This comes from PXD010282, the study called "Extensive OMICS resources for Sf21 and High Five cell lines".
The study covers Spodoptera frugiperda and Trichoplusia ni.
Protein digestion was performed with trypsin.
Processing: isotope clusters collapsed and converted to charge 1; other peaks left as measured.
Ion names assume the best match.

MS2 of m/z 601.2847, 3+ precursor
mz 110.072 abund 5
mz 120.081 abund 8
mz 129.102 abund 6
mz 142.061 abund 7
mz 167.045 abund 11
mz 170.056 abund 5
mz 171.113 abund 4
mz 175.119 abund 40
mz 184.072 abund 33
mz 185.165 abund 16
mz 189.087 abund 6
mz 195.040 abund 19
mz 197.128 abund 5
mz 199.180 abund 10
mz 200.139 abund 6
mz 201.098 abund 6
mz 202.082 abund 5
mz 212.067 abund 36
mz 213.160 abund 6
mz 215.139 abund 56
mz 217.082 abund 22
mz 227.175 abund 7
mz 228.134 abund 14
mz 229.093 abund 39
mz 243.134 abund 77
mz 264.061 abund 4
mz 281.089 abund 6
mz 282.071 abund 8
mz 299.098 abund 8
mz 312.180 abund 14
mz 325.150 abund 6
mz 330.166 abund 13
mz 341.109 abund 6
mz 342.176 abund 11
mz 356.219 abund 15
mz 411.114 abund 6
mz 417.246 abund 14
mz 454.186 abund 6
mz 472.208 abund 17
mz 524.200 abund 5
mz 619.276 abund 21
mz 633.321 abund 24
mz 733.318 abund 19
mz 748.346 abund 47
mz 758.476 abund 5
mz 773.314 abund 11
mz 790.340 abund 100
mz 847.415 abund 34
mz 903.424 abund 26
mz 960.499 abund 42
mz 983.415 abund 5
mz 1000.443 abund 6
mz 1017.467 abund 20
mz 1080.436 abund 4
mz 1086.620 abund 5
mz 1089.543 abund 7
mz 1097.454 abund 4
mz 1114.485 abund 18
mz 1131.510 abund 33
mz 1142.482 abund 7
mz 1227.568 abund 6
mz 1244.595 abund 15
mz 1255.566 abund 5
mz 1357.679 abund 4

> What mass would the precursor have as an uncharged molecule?
It is 1800.832 Da, since (m/z − 1.00728) × 3 gives that value.

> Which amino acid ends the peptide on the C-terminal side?
Arginine, symbol R.

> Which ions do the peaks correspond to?
y1 +R 175.119, y2 +H 312.180, y3 +C[Carbamidomethyl] 472.208, y4 +F 619.276, y5 +N 733.318, y6 +G 790.340, y7 +L 903.424, y8 +N 1017.467, y9 +N 1131.510, y10 +L 1244.595, y11 +L 1357.679, b2 +NN 229.093, y6-NH3 773.314, y8-NH3 1000.443, y9-NH3 1114.485, y10-NH3 1227.568, b2-NH3 212.067, b3-NH3 299.098, a2 201.098, internal-LG 171.113, internal-NS-H2O 184.072, internal-SE-CO 189.087, internal-LL-CO 199.180, internal-LN-CO 200.139, internal-NS 202.082, internal-EL-CO 215.139, internal-SE 217.082, internal-LL 227.175, internal-LN 228.134, internal-EL 243.134, internal-SEL 330.166, internal-LNN 342.176, internal-ELL 356.219, Imm-H 110.072, Imm-F 120.081

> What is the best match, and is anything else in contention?
1. NNSELLNNLGNFC[Carbamidomethyl]HR (confidence 0.99)

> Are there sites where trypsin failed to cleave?
There are none.

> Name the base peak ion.
The peak at m/z 790.340 belongs to y6, i.e. the last 6 residues (GNFCHR), charge 1+.

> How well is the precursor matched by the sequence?
The deviation from the calculated m/z of 601.2848 is -0.2 ppm.